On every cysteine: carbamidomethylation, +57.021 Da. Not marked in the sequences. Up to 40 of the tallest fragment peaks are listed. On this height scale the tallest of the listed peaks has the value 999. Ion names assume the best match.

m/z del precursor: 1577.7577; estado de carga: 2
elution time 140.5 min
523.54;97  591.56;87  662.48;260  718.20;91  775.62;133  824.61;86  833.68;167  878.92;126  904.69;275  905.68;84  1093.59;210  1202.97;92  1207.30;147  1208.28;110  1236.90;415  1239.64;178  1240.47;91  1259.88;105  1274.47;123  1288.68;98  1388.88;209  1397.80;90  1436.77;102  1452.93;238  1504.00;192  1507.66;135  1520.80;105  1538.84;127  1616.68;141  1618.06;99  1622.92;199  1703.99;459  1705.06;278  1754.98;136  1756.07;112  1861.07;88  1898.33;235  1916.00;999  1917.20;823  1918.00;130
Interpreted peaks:
m/z 662.48: y_6
m/z 775.62: y_7 +I
m/z 904.69: y_8 +E
m/z 1202.97: y_11 +ANI
m/z 1259.88: y_12 +G
m/z 1388.88: y_13 +E
m/z 1504.00: y_14 +D
m/z 1703.99: y_16 +SL
m/z 1916.00: y_18 +PD
m/z 833.68: b_8
m/z 1239.64: b_11 +CVF
m/z 1538.84: b_14 +PDS
m/z 1520.80: b_14-H2O
m/z 905.68: y_8 isotope
m/z 1240.47: b_11 isotope
m/z 1705.06: y_16 isotope
m/z 1917.20: y_18 isotope
Proposed peptide: SPLEGYSVCVFPDSLDEGANIEIGYLPGR, 0.90
PTMs: only the fixed ones
Precursor mass error: +1.4 ppm
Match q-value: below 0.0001
Protein match: Protein/nucleic acid deglycase HchA (hchA, A6QEK3)
Order not fixed by the main ion series: S1-V8, C9-F11, P12-D13, A19-I21, G24-R29

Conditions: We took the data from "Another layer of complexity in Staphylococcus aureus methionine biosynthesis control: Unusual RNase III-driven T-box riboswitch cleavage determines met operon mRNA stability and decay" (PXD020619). This one is from Staphylococcus aureus subsp. aureus str. Newman. For digestion, trypsin was used. For these spectra the fragmentation method was CID. MS2 resolution: low (0.5 m/z tolerance).